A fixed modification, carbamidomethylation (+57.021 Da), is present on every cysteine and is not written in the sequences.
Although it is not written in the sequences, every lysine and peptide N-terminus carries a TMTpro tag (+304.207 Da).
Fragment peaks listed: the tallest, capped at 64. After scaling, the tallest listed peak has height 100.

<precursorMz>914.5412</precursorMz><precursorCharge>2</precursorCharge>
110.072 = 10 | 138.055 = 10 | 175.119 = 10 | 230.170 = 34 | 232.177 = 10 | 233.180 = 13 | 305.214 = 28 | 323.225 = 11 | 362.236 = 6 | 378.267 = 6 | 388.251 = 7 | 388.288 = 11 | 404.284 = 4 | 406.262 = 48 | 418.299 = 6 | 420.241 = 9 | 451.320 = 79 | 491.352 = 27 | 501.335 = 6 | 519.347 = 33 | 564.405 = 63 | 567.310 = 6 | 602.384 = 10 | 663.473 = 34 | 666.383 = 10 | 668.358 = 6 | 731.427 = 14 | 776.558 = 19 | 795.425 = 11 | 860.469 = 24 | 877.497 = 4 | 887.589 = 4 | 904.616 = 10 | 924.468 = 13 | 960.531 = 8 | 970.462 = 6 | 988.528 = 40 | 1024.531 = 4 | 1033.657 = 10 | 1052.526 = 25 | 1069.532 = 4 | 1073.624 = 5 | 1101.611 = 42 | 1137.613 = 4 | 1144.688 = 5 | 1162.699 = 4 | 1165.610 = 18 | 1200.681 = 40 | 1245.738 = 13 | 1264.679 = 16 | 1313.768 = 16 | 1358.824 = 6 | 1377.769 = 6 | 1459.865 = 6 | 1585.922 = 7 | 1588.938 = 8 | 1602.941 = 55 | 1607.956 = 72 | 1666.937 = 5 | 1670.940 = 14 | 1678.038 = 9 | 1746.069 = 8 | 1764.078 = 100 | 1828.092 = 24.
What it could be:
#1 TIM[Oxidation]EEQLVLK: very strong, 99%
Mass error: +0.3 ppm; Backbone bonds with an ion: 9 of 9; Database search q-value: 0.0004; Protein: Complex I assembly factor ACAD9, mitochondrial (ACAD9, Q9H845); Residues: 522-531; Taxon: Homo sapiens; Precursor neutral mass: 1827.068 Da; Order not shown by the fragments: none
Peak labels:
y(1)	451.320
y(2)	564.405
y(3)	663.473
y(4)	776.558
y(5)	904.616
y(6)	1033.657
y(7)	1162.699
b(1)	406.262
b(2)	519.347
b(3)	666.383
b(4)	795.425
b(5)	924.468
b(6)	1052.526
b(7)	1165.610
b(8)	1264.679
b(9)	1377.769
y(5)-NH3	887.589
y(7)-H2O	1144.688
y(8)-CH4SO	1245.738
y(9)-CH4SO	1358.824
b(2)-H2O	501.335
b(3)-CH4SO	602.384
b(4)-CH4SO	731.427
b(5)-CH4SO	860.469
b(6)-CH4SO	988.528
b(7)-CH4SO	1101.611
b(8)-CH4SO	1200.681
b(9)-CH4SO	1313.768
a(1)	378.267
a(2)	491.352
a(6)	1024.531
a(7)	1137.613
cleaved tag	305.214

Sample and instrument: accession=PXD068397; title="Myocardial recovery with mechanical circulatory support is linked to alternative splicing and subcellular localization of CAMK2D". Organism of origin: Homo sapiens. For digestion, trypsin was used. Run on Q Exactive HF-X. Fragments with a clear isotope pattern were recalculated as singly charged ions.